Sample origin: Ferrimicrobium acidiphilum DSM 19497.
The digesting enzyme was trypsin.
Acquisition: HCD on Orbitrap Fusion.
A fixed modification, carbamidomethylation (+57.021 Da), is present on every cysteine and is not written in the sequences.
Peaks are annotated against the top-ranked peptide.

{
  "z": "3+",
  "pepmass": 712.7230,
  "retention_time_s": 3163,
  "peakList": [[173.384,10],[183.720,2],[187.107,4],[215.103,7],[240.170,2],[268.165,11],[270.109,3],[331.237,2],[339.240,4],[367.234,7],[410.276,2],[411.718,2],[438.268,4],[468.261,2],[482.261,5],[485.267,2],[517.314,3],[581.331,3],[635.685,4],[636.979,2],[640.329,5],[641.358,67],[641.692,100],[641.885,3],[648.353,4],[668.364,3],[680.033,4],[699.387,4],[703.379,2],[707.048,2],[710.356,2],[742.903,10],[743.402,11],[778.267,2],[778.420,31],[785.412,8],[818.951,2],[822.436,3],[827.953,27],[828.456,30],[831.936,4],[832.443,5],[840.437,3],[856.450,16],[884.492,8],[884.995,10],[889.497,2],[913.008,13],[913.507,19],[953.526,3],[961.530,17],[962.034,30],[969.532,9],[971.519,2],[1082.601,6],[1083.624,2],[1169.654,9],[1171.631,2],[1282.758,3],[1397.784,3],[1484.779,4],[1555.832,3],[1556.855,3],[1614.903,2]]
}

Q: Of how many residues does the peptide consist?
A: Residues: 20.

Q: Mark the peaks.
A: a2+ at 187.107, b2+ at 215.103, int PGL at 268.165, int DPG at 270.109, y3+ at 331.237, int PGLV at 367.234, b5+ at 482.261, y8++ at 485.267, y4+ at 517.314, b6+ at 581.331, y18+++ at 641.358, y18+++ 13C at 641.692, y5+ at 648.353, y12++ at 699.387, parent-NH3+++ at 707.048, y13++ at 742.903, y13++ 13C at 743.402, y14++ at 778.420, y6+ at 785.412, y15-H2O++ at 818.951, y15++ at 827.953, y15++ 13C at 828.456, y7+ at 856.450, y16++ at 884.492, y16++ 13C at 884.995, y17++ at 913.008, y17++ 13C at 913.507, y18++ at 961.530, y18++ 13C at 962.034, y8+ at 969.532, y10+ at 1169.654, y13+ at 1484.779, y14+ at 1555.832

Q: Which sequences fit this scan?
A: VDPGLVASDLSLLAHMWALK
Estimated confidence: 99%